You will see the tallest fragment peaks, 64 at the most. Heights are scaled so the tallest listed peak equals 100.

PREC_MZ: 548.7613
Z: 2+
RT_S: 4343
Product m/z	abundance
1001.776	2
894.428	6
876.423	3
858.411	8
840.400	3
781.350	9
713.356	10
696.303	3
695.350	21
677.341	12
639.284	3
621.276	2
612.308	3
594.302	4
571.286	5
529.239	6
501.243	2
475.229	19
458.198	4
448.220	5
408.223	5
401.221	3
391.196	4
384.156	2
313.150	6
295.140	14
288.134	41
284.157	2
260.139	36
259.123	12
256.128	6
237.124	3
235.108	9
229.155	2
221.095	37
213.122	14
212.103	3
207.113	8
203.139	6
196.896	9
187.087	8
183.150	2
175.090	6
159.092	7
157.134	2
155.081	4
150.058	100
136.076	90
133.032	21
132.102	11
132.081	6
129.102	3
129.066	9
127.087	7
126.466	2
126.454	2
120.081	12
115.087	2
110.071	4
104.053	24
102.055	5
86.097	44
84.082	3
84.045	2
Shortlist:
#1 TWLGPGTYAM | 99%
Mods: none
Chemical formula: C51H73N11O14S
Theoretical neutral mass: 1095.5059 Da
Mass error: +1.9 ppm
Intensity explained: 66%
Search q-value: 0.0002
Protein match: Uncharacterized protein (SMACR_07760, A0A8S8ZPT6)
Protein's organism: Sordaria macrospora
Measured neutral mass: 1095.508 Da
Cleavage: one end was not made by the enzyme
Order not shown by the fragments: T1-W2, P5-G6
Identified fragments: {"y1": 150.058, "Y immonium": 136.076, "L/I immonium": 86.097, "b2": 288.134, "y2": 221.095, "a2": 260.139, "M immonium": 104.053, "b7-H2O": 695.350, "b7": 713.356, "YA internal": 235.108, "YA-CO internal": 207.113, "b8-H2O": 858.411, "W immonium": 159.092, "GP-CO internal": 127.087, "GPGT internal": 313.150, "PGT internal": 256.128, "b6-H2O": 594.302, "GP internal": 155.081, "b3": 401.221, "b8": 876.423, "b6": 612.308, "y6": 639.284, "GPG internal": 212.103, "y7": 696.303, "y3": 384.156, "y6-H2O": 621.276}

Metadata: The material is from Sordaria macrospora. Sample details: strain: R19027 (wild type); genotype: wild type; genome: PRJNA391581; material: mycelium; time: 7 days; medium: BMM liquid medium; method: trypsin digestion, pH 8. For digestion, trypsin was used.